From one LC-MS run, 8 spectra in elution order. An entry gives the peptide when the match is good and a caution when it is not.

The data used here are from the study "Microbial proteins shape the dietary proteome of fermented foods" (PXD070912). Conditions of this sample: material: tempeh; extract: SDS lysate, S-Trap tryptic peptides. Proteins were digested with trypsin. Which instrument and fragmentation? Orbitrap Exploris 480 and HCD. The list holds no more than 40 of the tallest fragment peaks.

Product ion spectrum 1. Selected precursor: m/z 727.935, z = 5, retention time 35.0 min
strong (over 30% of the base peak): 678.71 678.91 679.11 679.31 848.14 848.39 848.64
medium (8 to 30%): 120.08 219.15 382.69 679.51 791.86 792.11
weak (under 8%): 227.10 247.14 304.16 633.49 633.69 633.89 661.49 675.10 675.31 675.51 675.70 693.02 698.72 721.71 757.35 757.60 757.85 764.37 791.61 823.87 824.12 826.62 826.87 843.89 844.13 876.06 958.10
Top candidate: FVPEHGEQQHEEEEREREHPQPHPPHEER
Conf.: toss-up
Also possible: none in contention
Peaks accounted for: imm F 120.08, a2 219.15, b2 247.14, y2 304.16, y6++ 382.69, y27^5 678.71, y27^5 13C 678.91, y27^5 13C2 679.11, y27^5 13C3 679.31, y6 764.37, b23+++ 958.10

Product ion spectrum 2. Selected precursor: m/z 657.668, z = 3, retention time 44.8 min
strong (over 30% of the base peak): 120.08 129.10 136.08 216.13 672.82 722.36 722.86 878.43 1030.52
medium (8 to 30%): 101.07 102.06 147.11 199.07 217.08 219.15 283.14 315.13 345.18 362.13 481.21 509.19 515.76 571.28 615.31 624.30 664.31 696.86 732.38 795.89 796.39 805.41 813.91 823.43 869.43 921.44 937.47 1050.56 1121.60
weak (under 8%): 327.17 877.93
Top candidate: SKEYAGDVALNAKDYAQK
Conf.: near certain
Also possible: none in contention
PTMs: none
Matched intensity: 54%
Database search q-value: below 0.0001
Peaks accounted for: imm Q 101.07, imm E 102.06, y1-H2O 129.10, imm Y 136.08, y1 147.11, b2 216.13, b3-H2O 327.17, b3 345.18, y5 624.30, y13++ 696.86, b14-H2O++ 722.86, y14++ 732.38, y15++ 813.91, y7 823.43, y16-H2O++ 869.43, y16++ 878.43, b9 921.44, y8 937.47, y9 1050.56, y10 1121.60

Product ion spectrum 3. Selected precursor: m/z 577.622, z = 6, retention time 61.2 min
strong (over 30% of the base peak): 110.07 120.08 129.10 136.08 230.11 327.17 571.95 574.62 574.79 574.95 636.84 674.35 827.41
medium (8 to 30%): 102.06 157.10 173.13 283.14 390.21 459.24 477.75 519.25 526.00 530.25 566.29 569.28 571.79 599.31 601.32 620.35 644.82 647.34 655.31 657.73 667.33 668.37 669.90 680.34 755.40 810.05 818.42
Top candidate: ETHELGAHFESLADKVTDHAAANVVGNKESQR
Conf.: very likely
Also possible: none in contention
PTMs: none
Matched intensity: 41%
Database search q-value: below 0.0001
Peaks accounted for: a1 102.06, imm H 110.07, imm F 120.08, y3 390.21, y8++ 459.24, y4 519.25, y16+++ 566.29, precursor-H2O^6 574.62, precursor-NH3^6 574.79, precursor-NH3^6 13C 574.95, y17+++ 599.31, y11++ 601.32, y12++ 636.84, y19+++ 680.34, y7 818.42

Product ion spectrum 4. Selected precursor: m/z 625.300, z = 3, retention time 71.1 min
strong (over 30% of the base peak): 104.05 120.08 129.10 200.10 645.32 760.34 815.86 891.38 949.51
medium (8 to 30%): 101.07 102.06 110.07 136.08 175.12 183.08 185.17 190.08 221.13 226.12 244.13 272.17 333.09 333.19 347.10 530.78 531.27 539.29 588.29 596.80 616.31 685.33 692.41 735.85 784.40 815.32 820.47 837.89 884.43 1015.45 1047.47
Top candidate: unknown

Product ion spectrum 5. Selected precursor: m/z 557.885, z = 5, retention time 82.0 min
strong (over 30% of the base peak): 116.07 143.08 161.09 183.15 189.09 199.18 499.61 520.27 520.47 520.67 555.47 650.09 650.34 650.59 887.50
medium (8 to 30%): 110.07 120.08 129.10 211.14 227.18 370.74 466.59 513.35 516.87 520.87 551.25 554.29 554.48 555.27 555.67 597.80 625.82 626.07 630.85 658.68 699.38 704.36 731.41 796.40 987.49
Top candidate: STPIEFHSFQDVHDLYEGGIKLPR
Conf.: very likely
Also possible: none in contention
PTMs: none
Matched intensity: 43%
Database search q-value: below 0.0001
Peaks accounted for: imm H 110.07, imm F 120.08, a2 161.09, b2 189.09, y7++ 370.74, y12+++ 466.59, y13+++ 499.61, y4 513.35, y22^5 520.27, y22^5 13C 520.47, y22^5 13C2 520.67, y22^5 13C3 520.87, precursor-H2O^5 554.29, precursor-NH3^5 554.48, y11++ 630.85, y17+++ 658.68, y12++ 699.38, y18+++ 704.36, y20+++ 796.40

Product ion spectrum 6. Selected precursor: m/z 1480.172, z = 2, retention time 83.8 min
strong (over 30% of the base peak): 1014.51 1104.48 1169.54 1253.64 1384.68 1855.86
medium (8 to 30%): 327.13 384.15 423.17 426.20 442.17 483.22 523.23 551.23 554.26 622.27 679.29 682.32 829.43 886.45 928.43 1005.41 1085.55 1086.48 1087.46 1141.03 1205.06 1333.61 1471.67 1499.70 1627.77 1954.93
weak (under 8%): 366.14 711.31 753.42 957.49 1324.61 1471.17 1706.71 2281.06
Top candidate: MYQGAAGPGGDVPMGADMPAAGAGPKIEEVD
Conf.: near certain
Also possible: none in contention
PTMs: none
Matched intensity: 88%
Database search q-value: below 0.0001
Peaks accounted for: internal PGGD 327.13, b3 423.17, internal PGGDV 426.20, a5 523.23, b5 551.23, b6 622.27, b7 679.29, y7 829.43, y8 886.45, y19++ 928.43, y9 957.49, b11 1005.41, y10 1014.51, y11 1085.55, b12-H2O 1086.48, b12-NH3 1087.46, b12 1104.48, y24++ 1141.03, y25++ 1169.54, y26++ 1205.06, y13 1253.64, y29-NH3++ 1324.61, y14 1384.68, precursor-H2O++ 1471.17, precursor-H2O++ 13C 1471.67, y15 1499.70, y17 1627.77, b18 1706.71, y19 1855.86, y20 1954.93, y24 2281.06

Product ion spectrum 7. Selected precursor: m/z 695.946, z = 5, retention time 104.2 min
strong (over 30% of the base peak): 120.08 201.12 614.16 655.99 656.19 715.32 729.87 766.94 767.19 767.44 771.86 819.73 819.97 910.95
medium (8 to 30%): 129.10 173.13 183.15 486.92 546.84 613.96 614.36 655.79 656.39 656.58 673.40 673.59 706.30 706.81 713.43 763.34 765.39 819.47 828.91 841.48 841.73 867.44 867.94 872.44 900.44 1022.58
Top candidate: GKRQQEEENEGGSILSGFAPEFLEHAFVVDR
Conf.: toss-up
Also possible: none in contention
Peaks accounted for: imm F 120.08, y12+++ 486.92, b13-NH3++ 706.81, b13++ 715.32, y12++ 729.87, b14-NH3++ 763.34, y13++ 765.39, b14++ 771.86, y15++ 867.44, y15++ 13C 867.94, b17++ 900.44, y16++ 910.95

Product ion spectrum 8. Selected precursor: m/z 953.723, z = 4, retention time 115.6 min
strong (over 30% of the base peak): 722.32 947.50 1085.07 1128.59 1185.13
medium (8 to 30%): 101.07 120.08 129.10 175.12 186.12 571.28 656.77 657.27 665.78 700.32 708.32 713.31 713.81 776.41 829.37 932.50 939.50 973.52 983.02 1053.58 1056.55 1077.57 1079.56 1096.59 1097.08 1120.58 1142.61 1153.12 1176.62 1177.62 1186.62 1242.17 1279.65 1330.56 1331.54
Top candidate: GKQQEEENEGSNILSGFAPEFLKEAFGVNM[+15.9949]QIVR
Conf.: very likely
Also possible: none in contention
PTMs: oxidation on M30
Matched intensity: 74%
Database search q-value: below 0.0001
Peaks accounted for: imm Q 101.07, imm F 120.08, y1 175.12, b2 186.12, b5 571.28, b12-H2O++ 656.77, b12-NH3++ 657.27, b12++ 665.78, b6 700.32, b13-H2O++ 713.31, b13-NH3++ 713.81, b13++ 722.32, y6 776.41, b7 829.37, y8 932.50, y16++ 947.50, y17++ 983.02, y18++ 1056.55, y9 1079.56, y19++ 1085.07, y20++ 1128.59, y21-CH4SO++ 1153.12, y21-NH3++ 1176.62, y21++ 1185.13, y11 1279.65, b12 1330.56